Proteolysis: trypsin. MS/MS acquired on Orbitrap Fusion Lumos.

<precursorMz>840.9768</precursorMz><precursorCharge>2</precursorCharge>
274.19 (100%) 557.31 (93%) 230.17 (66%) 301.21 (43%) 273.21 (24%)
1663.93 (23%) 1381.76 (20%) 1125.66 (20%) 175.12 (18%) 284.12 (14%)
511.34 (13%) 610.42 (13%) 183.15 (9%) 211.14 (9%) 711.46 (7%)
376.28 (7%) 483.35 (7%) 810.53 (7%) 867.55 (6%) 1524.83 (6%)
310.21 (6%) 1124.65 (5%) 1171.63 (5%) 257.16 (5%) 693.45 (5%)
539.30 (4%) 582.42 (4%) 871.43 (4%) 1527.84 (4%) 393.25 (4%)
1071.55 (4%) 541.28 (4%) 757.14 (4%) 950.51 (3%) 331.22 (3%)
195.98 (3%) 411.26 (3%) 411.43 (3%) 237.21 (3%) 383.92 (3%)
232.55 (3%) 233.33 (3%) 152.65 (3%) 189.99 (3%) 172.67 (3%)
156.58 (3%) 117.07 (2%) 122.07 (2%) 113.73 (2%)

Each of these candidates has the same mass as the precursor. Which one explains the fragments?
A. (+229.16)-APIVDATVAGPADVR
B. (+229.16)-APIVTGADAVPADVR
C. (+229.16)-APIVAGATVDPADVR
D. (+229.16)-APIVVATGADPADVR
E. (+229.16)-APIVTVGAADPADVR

E, sequence (+229.16)-APIVTVGAADPADVR. Matches (b and y ions) = 8 for A, 9 for B, 8 for C, 8 for D and 12 for E.

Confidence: secure
Peak assignments: 175.12: y_1 | 274.19: y_2 | 557.31: y_5 | 871.43: y_9 | 1071.55: y_11 | 301.21: b_1 | 511.34: b_3 | 610.42: b_4 | 711.46: b_5 | 810.53: b_6 | 867.55: b_7 | 1124.65: b_10 | 257.16: y_2-17 | 539.30: y_5-18 | 693.45: b_5-18 | 273.21: a_1 | 483.35: a_3 | 582.42: a_4 | 183.15: internal-PI-28 | 211.14: internal-PI | 284.12: internal-ADP | 310.21: internal-PIV | 411.26: internal-PIVT | 230.17: tag ion